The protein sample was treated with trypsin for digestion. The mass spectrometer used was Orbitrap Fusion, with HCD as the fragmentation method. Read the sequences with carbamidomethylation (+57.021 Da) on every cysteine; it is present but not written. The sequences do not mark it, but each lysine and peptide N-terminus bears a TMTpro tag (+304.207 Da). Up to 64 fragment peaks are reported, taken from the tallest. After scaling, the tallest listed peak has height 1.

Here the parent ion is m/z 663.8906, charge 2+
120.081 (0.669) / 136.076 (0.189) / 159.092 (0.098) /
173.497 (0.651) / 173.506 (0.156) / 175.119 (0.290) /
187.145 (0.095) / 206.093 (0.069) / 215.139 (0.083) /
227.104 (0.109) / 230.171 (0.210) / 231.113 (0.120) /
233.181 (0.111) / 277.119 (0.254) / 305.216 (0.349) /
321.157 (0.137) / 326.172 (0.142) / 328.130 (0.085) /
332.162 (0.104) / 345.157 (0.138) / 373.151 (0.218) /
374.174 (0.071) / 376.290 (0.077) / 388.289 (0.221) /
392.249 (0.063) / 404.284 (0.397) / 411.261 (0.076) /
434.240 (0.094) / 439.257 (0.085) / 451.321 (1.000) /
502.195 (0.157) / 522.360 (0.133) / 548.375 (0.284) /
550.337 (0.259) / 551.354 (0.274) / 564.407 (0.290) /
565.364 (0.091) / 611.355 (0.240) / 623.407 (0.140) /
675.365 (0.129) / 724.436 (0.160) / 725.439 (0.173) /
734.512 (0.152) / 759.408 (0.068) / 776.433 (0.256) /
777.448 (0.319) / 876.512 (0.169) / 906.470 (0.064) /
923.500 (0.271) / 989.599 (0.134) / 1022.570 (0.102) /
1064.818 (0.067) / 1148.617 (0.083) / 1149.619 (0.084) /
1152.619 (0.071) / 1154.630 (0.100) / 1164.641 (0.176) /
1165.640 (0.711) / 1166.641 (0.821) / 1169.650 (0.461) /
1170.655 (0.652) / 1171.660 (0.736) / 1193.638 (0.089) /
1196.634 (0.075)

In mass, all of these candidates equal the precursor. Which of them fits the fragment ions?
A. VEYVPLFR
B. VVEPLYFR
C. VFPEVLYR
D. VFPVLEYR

C, i.e. VFPEVLYR. How many b and y ions match? 3 for A, 3 for B, 9 for C and 6 for D.

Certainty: almost certain, 99%
Annotation: [(120.081, "immonium F"), (404.284, "b1+"), (305.216, "intact tag"), (777.448, "b4+"), (175.119, "y1+"), (551.354, "b2+"), (923.500, "y7+"), (550.337, "y4+"), (776.433, "y6+"), (136.076, "immonium Y"), (876.512, "b5+"), (326.172, "int PEV"), (321.157, "y2-NH3+"), (989.599, "b6+"), (434.240, "y3-NH3+"), (439.257, "int PEVL"), (376.290, "a1+"), (374.174, "int FPE"), (759.408, "y6-NH3+"), (906.470, "y7-NH3+")]